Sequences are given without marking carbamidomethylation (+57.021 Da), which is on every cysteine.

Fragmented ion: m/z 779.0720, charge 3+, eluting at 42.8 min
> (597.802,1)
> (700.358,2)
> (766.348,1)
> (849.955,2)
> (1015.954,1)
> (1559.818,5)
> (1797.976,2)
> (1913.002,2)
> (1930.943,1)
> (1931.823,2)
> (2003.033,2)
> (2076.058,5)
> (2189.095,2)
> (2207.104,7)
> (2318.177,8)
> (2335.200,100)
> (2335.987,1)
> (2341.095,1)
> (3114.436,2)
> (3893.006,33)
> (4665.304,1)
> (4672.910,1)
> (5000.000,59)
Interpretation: KMYDVEAEKVNTLIRPDGEK [high]
Mods: none; Error: +2.2 ppm; Intensity explained: 51%; Bond coverage: 8 of 19; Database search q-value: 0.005; Measured neutral mass: 2334.194 Da; Stretches of unproven order: A7-D17, G18-E19
Ion assignments:
2335.200: precursor
2207.104: y19
2076.058: y18
1913.002: y17
1797.976: y16
2003.033: b17
2189.095: b19
849.955: y15++
766.348: b6

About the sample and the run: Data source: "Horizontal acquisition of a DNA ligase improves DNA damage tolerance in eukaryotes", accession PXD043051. The biological material was derived from Adineta vaga. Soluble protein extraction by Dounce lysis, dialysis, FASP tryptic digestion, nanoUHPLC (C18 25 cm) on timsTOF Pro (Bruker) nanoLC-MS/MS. Sample conditions: material: whole animal soluble protein extract. Proteins were proteolysed with trypsin. The instrument used was timsTOF Pro.